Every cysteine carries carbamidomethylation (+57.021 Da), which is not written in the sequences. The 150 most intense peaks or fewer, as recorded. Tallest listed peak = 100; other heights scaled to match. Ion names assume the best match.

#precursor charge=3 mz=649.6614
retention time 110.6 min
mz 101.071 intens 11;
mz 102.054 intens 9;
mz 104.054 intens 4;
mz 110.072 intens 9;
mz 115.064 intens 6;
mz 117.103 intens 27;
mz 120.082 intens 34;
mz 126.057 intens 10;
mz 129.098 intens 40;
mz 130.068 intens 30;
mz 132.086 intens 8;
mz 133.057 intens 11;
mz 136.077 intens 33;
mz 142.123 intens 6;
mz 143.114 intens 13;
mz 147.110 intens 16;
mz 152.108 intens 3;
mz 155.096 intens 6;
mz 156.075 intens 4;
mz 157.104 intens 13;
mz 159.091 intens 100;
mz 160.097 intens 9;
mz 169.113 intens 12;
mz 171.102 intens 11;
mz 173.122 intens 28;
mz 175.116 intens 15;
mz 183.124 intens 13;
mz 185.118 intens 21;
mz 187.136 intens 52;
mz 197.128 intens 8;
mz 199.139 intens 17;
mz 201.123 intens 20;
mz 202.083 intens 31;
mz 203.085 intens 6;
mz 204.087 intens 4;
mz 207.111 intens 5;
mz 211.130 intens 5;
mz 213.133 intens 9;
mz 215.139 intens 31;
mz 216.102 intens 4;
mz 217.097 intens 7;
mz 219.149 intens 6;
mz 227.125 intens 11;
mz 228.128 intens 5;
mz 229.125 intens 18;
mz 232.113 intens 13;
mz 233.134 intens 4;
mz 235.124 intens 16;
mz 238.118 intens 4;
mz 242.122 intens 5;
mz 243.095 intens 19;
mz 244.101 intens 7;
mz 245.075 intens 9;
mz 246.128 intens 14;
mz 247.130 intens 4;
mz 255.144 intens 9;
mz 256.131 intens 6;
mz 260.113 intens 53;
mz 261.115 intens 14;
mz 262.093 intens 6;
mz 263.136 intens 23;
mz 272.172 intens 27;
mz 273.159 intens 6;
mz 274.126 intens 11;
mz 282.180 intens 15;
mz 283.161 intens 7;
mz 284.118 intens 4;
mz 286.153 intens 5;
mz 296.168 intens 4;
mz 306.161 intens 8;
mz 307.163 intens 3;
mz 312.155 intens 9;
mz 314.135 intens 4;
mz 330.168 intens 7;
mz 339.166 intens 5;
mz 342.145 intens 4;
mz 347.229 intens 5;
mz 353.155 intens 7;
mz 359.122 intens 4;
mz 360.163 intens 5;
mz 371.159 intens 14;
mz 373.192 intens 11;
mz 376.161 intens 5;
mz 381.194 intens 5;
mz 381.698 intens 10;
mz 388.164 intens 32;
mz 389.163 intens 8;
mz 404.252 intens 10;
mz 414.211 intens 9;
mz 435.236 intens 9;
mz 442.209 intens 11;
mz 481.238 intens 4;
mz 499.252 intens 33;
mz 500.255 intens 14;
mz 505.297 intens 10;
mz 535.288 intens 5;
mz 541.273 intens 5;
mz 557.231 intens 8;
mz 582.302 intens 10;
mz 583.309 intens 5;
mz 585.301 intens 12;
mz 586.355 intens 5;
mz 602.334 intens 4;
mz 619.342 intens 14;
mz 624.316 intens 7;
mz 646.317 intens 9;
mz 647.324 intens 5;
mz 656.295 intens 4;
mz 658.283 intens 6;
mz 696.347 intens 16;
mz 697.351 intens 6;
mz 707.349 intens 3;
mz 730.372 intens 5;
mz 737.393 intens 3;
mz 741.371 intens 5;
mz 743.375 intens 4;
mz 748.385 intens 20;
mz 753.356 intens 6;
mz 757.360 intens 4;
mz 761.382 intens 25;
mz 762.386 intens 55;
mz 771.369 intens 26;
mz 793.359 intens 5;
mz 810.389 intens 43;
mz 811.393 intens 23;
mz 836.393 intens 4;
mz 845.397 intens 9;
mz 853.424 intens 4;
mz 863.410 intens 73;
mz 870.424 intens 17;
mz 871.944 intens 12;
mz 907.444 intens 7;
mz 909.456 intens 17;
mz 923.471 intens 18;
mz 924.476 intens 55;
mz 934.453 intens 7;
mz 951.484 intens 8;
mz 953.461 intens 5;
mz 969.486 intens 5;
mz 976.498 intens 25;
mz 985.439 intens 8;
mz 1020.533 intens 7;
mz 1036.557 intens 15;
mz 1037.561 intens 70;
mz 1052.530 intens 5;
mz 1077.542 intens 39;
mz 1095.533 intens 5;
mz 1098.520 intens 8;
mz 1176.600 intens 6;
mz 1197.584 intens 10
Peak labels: immonium E at 102.054 | immonium W at 159.091 | b2-H2O at 197.128 | b2 at 215.139 | internal PTG-H2O at 238.118 | internal PTG at 256.131 | b3-H2O at 312.155 | internal TDP at 314.135 | b3 at 330.168 | y3 at 347.229 | internal DEN at 359.122 | internal DPTG at 371.159 | y4 at 404.252 | internal PTGW at 442.209 | y5 at 505.297 | internal PTGWV at 541.273 | y6 at 619.342 | y7-H2O at 730.372 | a7 at 743.375 | y7 at 748.385 | b7-H2O at 753.356 | b7 at 771.369 | y8-H2O at 845.397 | y8 at 863.410 | b8 at 870.424 | b9-H2O at 953.461 | y9 at 976.498 | y10 at 1077.542 | y11 at 1176.600
Proposed peptide: LTDPTGWVTIDENTGSIK
How sure: 99%
Modifications: none | Molecular formula: C85H135N21O31 | Precursor error: -0.5 ppm | Explained intensity: 24% | Bonds covered: 11 of 17 | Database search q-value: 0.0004 | Source protein: Desmocollin-2 (DSC2, Q02487) | Location: 511-528 | Species: Homo sapiens | Precursor neutral mass: 1945.962 Da

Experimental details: Source organism: Homo sapiens. Sample conditions: material: saliva. The proteins had been digested by trypsin. Which instrument? Q Exactive.